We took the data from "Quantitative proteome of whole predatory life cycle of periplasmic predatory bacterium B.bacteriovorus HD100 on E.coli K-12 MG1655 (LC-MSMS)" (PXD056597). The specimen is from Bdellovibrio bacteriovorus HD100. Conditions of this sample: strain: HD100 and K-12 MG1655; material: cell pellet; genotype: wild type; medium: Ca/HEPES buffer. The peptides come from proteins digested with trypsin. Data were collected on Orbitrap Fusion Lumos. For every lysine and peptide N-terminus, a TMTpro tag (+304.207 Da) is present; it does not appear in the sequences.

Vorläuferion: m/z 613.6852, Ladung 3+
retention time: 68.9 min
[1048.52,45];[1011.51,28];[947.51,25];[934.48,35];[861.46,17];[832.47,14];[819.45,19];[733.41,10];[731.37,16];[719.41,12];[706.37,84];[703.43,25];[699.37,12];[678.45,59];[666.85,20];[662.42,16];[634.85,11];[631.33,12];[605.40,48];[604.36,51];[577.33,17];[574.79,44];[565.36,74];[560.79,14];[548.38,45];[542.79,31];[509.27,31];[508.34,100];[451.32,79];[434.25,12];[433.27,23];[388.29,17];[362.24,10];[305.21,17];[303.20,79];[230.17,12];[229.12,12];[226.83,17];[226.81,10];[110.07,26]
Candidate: QSGELDNILNK - near certain, 99%
Molecular formula: C67[13C]14H137N17[15N]4O26; Monoisotopic mass: 1838.0395 Da; Explained intensity: 37%; Bond coverage: 9 of 10; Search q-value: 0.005; Protein: D-ribose periplasmic binding protein (rbsB, Q6MLD7); Location: 578-588; Precursor neutral mass: 1838.034 Da; Order taken from the database: S2-G3
Labelled peaks: whole tag (305.21), b1+ (433.27), y1+ (451.32), y2+ (565.36), b3+ (577.33), y3+ (678.45), b4+ (706.37), b5+ (819.45), b6+ (934.48), b7+ (1048.52)
Likely interfering peptide: EIGVETGGSNVQFAVNPK [z=4] - y2+ (548.38), b3+ (604.36), y3+ (662.42), b4+ (703.43), b5+ (832.47)